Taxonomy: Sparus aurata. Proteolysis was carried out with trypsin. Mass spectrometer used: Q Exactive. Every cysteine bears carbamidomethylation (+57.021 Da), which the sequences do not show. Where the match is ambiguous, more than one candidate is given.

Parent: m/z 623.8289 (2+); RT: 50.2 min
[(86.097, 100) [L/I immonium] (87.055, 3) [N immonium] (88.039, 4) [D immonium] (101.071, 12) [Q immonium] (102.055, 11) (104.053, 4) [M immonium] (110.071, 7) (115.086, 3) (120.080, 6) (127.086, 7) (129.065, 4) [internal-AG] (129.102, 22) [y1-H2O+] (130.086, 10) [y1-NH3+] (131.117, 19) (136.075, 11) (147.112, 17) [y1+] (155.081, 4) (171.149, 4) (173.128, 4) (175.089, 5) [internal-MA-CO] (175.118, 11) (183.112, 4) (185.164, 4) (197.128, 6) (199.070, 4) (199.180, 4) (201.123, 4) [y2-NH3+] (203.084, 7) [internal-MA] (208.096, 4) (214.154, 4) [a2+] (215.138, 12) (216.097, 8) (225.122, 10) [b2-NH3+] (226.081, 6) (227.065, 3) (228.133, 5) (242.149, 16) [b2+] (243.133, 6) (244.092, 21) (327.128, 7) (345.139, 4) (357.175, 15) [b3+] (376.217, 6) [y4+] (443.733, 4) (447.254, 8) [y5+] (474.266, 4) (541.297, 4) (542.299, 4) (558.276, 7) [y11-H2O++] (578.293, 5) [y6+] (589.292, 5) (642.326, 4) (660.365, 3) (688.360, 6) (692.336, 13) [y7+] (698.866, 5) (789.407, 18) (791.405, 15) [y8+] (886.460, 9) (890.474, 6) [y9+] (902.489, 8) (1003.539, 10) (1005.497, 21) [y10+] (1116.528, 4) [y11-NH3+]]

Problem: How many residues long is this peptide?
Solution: Length: 12 residues.

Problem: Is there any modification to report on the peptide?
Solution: No, there is none to report.

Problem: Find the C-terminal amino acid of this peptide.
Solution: Lysine (K).

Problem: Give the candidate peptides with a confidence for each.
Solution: IQDVVNMAGTAK (confidence 0.99)
Apparently also in the isolation window: NETLTVDEAVR, 2+, precursor 623.82. Ions: y1+ 175.118, b2+ 244.092, b3+ 345.139, y4+ 474.266, y5+ 589.292, y6+ 688.360, y7+ 789.407, y8+ 902.489, y9+ 1003.539